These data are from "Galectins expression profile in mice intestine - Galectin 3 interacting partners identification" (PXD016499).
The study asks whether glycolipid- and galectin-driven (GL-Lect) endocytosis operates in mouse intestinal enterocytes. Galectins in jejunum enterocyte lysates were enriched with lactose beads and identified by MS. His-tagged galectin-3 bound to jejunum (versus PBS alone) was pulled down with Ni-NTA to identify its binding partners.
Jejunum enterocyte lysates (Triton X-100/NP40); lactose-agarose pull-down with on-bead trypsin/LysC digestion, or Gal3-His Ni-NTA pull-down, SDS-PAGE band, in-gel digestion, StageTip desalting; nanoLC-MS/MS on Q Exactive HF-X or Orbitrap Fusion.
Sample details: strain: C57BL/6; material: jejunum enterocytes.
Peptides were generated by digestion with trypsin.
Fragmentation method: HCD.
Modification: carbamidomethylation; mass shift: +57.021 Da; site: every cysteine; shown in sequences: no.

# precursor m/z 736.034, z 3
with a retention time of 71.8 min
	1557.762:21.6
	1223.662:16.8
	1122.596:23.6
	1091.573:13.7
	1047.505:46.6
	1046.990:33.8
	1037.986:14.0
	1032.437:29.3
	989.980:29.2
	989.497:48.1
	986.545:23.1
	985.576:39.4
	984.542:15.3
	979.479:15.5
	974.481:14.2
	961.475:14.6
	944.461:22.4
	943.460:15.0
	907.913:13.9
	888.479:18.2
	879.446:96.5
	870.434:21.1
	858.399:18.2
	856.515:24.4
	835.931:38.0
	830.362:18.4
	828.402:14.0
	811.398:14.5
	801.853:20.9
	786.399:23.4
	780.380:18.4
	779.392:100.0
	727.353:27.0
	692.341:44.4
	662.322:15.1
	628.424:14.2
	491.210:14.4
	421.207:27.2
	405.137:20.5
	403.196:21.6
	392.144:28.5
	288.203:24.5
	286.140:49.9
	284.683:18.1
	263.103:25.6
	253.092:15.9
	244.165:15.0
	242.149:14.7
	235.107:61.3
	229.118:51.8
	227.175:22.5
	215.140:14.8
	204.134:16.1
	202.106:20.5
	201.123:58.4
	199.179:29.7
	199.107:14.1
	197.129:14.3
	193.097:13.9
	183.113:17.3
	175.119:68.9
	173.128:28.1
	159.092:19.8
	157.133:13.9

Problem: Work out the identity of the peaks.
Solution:
y1 175.119
int(LI-CO) 199.179
a2 201.123
int(LI) 227.175
b2 229.118
b3 286.140
y2 288.203
int(GYSI) 421.207
y5 628.424
y12-NH3++ 727.353
y13++ 779.392
y14++ 835.931
y7 856.515
y15-H2O++ 870.434
y15++ 879.446
y8 985.576
y17++ 989.497
y18-H2O++ 1037.986
y18++ 1046.990
y10 1223.662
y13 1557.762

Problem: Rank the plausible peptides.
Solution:
1) IN(deam)GYSISSCTHEEVINLIR	98%